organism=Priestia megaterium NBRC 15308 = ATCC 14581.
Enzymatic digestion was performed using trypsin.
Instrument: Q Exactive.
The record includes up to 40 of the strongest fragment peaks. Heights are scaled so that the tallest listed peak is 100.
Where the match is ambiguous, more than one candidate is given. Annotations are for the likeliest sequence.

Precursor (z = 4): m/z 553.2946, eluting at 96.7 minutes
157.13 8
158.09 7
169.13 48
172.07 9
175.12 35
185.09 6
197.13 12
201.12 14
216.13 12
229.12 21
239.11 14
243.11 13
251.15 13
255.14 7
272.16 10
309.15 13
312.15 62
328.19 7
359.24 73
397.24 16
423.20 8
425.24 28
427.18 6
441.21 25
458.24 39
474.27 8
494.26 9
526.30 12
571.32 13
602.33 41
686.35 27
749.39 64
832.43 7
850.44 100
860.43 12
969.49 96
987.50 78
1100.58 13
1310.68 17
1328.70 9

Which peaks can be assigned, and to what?
175.12 → y1 +R
359.24 → y3 +AL
474.27 → y4 +D
602.33 → y6 +GA
749.39 → y7 +F
850.44 → y8 +T
987.50 → y9 +H
494.26 → y9^2
1100.58 → y10 +I
1328.70 → y12 +DL
216.13 → b2 +SK
458.24 → b5 +GNA
571.32 → b6 +L
686.35 → b7 +D
158.09 → y1-NH3
832.43 → y8-H2O
1310.68 → y12-H2O
441.21 → b5-NH3
169.13 → int PV-CO
172.07 → int GN
197.13 → int PV
201.12 → int LD-CO
229.12 → int LD
239.11 → int HT
243.11 → int GNA
251.15 → int IH
312.15 → int DPV
328.19 → int VDL
425.24 → int LDPV
427.18 → int DPVD

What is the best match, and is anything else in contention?
SKGNALDPVDLIHTFGADALR (99%)

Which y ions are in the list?
y1, y3, y4, y6, y7, y8, y9, y10 and y12.

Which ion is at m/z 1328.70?
That peak, m/z 1328.70, is y12: the last 12 residues (DLIHTFGADALR), charge 1+.

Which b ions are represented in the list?
b2, b5, b6 and b7.